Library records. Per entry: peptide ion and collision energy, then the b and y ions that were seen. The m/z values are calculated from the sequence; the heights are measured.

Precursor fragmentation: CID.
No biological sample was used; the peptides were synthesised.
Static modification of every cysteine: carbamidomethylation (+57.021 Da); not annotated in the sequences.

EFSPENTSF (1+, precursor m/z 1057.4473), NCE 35
354.166; 1 y3
364.150; 1 b3
461.203; 1 b4
468.209; 4 y4
590.246; 3 b5
597.251; 1 y5
694.304; 100 y6
704.289; 6 b6
781.336; 41 y7
805.336; 15 b7
892.368; 20 b8
928.405; 1 y8

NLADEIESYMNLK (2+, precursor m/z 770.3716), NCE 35
228.134; 9 b2
260.197; 4 y2
299.171; 12 b3
374.240; 22 y3
414.198; 9 b4
499.255; 1 y8++
505.280; 34 y4
543.241; 21 b5
563.776; 1 y9++
621.290; 8 y10++
656.325; 42 b6
668.344; 33 y5
713.350; 5 y12++
755.376; 62 y6
785.368; 13 b7
872.400; 11 b8
884.418; 100 y7
997.502; 49 y8
1035.463; 12 b9
1126.545; 22 y9
1166.503; 23 b10
1241.572; 59 y10
1280.546; 9 b11
1312.609; 66 y11
1393.630; 15 b12

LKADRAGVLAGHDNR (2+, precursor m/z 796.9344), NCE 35
242.186; 1 b2
289.162; 42 y2
313.223; 1 b3
404.189; 3 y3
406.243; 1 b8++
428.250; 2 b4
441.233; 1 y8++
498.303; 1 b10++
505.262; 1 y10++
526.814; 1 b11++
541.248; 2 y4
583.313; 62 y11++
584.352; 28 b5
595.344; 3 b12++
598.269; 6 y5
640.826; 3 y12++
652.857; 5 b13++
655.389; 2 b6
669.306; 6 y6
676.345; 6 y13++
709.879; 6 b14++
712.410; 2 b7
740.392; 3 y14++
782.390; 7 y7
811.478; 3 b8
881.459; 2 y8
924.562; 5 b9
938.480; 9 y9
995.600; 6 b10
1009.517; 17 y10
1052.621; 5 b11
1165.619; 1 y11
1189.680; 6 b12
1280.645; 1 y12
1304.707; 100 b13
1351.682; 1 y13
1418.750; 6 b14